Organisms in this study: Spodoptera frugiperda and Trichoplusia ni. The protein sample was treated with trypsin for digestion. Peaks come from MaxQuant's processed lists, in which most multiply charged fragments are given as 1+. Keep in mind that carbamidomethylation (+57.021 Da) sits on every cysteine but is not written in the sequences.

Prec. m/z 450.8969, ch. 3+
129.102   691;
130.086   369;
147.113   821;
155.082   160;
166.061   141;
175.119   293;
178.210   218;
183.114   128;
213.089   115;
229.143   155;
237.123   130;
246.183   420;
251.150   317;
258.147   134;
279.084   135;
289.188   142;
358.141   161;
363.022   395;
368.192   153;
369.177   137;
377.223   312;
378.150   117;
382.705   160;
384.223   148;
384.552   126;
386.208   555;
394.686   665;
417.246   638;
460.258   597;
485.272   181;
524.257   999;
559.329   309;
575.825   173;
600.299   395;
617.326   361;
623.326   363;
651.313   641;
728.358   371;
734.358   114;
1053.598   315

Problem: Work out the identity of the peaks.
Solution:
m/z 147.113: y1
m/z 246.183: y2
m/z 377.223: y3
m/z 524.257: y4
m/z 623.326: y5
m/z 258.147: b2
m/z 386.208: b3
m/z 485.272: b4
m/z 600.299: b5
m/z 728.358: b6
m/z 129.102: y1-H2O
m/z 130.086: y1-NH3
m/z 460.258: y4-CH4SO
m/z 559.329: y5-CH4SO
m/z 734.358: y6-NH3
m/z 368.192: b3-H2O
m/z 369.177: b3-NH3
m/z 279.084: int(M(ox)M)
m/z 378.150: int(VM(ox)M)

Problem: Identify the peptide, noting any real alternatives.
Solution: KEQVDQVM(ox)MVK (prob. 0.95)

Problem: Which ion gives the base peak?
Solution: m/z 524.257 is identified as y4, representing the last 4 residues (MMVK), charge 1+.

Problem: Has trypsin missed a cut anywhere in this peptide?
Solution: 1 missed, following K1.

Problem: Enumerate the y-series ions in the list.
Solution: y1, y2, y3, y4 and y5.

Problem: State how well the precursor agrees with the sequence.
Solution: Calculated m/z: 450.8967; error: +0.4 ppm.